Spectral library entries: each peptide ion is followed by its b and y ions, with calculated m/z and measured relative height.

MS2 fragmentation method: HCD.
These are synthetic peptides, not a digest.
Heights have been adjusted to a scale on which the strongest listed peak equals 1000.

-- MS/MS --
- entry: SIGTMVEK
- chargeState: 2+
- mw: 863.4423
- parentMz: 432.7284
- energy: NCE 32
#M/Z|rel_int|annotation
147.1128|100|y1
201.1234|190|b2
258.1448|180|b3
276.1554|200|y2
375.2238|150|y3
490.2330|20|b5
506.2643|80|y4
607.3120|80|y5
664.3334|1000|y6
777.4175|10|y7

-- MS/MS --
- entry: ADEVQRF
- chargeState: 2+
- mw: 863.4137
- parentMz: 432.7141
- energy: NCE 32
#M/Z|rel_int|annotation
166.0863|360|y1
187.0713|700|b2
316.1139|230|b3
322.1874|270|y2
450.2459|930|y3
549.3143|960|y4
678.3569|1000|y5
793.3839|530|y6

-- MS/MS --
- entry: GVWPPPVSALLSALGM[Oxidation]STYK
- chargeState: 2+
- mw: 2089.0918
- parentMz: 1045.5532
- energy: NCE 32
#M/Z|rel_int|annotation
147.1128|30|y1
310.1761|60|y2
343.1765|70|b3
411.2238|40|y3
440.2292|90|b4
498.2558|30|y4
702.3127|70|y6
777.4158|50|y15^2
815.3968|40|y7
825.9422|510|y16^2
874.4686|1000|y17^2
886.4339|30|y8
967.5082|60|y18^2
973.4659|100|y9
1086.5499|60|y10
1199.6340|40|y11
1270.6711|20|y12
1357.7031|50|y13
1553.8243|50|y15
1650.8771|50|y16
1747.9299|30|y17

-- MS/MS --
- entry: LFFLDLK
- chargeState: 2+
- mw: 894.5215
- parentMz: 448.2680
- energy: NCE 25
#M/Z|rel_int|annotation
147.1128|30|y1
260.1969|180|y2
261.1598|260|b2
375.2238|60|y3
391.7260|20|y6^2
408.2282|30|b3
488.3079|100|y4
635.3763|1000|y5
782.4447|330|y6

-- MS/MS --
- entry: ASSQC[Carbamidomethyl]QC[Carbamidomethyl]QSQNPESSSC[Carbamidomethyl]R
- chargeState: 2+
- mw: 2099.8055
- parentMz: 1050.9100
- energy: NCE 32
#M/Z|rel_int|annotation
159.0764|40|b2
175.1190|40|y1
335.1496|60|y2
374.1670|30|b4
422.1816|140|y3
509.2137|170|y4
534.1977|60|b5
596.2457|290|y5
662.2562|40|b6
725.2883|50|y6
822.3411|1000|y7
936.3840|390|y8
950.3455|40|b8
1037.3776|30|b9
1064.4425|130|y9
1151.4746|350|y10
1165.4360|30|b10
1279.5332|190|y11
1439.5638|190|y12
1567.6224|90|y13
1727.6531|90|y14

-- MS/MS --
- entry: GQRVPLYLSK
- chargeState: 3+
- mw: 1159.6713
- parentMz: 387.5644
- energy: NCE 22
#M/Z|rel_int|annotation
147.1128|70|y1
171.5979|60|b3^2
174.1181|20|y3^2
186.0873|30|b2
221.1321|50|b4^2
234.1448|290|y2
269.6584|710|b5^2
326.2005|340|b6^2
342.1884|190|b3
347.2289|350|y3
360.7182|290|y6^2
407.7321|100|b7^2
441.2568|280|b4
464.2742|10|b8^2
488.3029|200|y8^2
510.2922|1000|y4
552.3322|60|y9^2
623.3763|210|y5
651.3937|220|b6
720.4291|320|y6
814.4570|30|b7

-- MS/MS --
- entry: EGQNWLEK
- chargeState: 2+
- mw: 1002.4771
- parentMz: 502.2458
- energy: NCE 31
#M/Z|rel_int|annotation
147.1128|1000|y1
187.0713|21|b2
276.1554|948|y2
315.1299|31|b3
389.2395|979|y3
409.2138|21|y6^2
575.3188|750|y4
689.3617|844|y5
817.4203|125|y6
874.4418|229|y7

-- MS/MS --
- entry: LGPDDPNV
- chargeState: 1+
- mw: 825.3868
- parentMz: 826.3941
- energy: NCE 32
#M/Z|rel_int|annotation
232.1292|170|y2
268.1656|20|b3
329.1819|1000|y3
383.1925|110|b4
444.2089|130|y4
498.2195|320|b5
656.2886|310|y6
709.3151|60|b7
713.3101|140|y7

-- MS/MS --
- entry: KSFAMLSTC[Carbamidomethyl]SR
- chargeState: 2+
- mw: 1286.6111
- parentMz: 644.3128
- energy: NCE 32
#M/Z|rel_int|annotation
175.1190|160|y1
216.1343|140|b2
262.1510|50|y2
363.2027|70|b3
422.1816|40|y3
434.2398|90|b4
523.2293|120|y4
565.2803|80|b5
610.2614|670|y5
678.3643|80|b6
723.3454|720|y6
765.3964|30|b7
854.3859|720|y7
925.4230|710|y8
1072.4915|670|y9
1159.5234|1000|y10

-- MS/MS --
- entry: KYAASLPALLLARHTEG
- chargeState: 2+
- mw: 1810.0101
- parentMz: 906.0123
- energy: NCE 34
#M/Z|rel_int|annotation
292.1656|50|b2
363.2027|70|b3
434.2398|60|b4
443.1885|50|y4
521.2719|60|b5
589.3380|60|y11^2
599.2896|40|y5
634.3559|140|b6
670.3267|70|y6
783.4108|80|y7
802.4457|20|b8
896.4948|90|y8
1009.5789|60|y9
1080.6160|60|y10
1177.6688|1000|y11
1290.7528|90|y12
1377.7849|90|y13
1448.8220|30|y14
1519.8591|20|y15

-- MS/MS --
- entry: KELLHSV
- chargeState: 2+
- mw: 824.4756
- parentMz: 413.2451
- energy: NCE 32
#M/Z|rel_int|annotation
118.0863|268|y1
205.1183|732|y2
258.1448|159|b2
311.1896|500|b5^2
342.1772|1000|y3
354.7056|195|b6^2
371.2289|146|b3
455.2613|183|y4
484.3130|463|b4
568.3453|244|y5
621.3719|305|b5
697.3879|439|y6

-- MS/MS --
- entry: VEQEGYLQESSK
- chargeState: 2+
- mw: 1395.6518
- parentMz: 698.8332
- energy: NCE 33
#M/Z|rel_int|annotation
147.1128|130|y1
229.1183|680|b2
234.1448|180|y2
321.1768|420|y3
346.1847|10|y6^2
357.1768|280|b3
427.7163|10|y7^2
450.2195|440|y4
456.2271|10|y8^2
486.2195|60|b4
543.2409|50|b5
578.2780|570|y5
584.7776|50|y10^2
691.3621|810|y6
706.3043|30|b6
819.3883|20|b7
854.4254|260|y7
911.4469|1000|y8
1040.4895|600|y9
1168.5481|250|y10
1297.5907|50|y11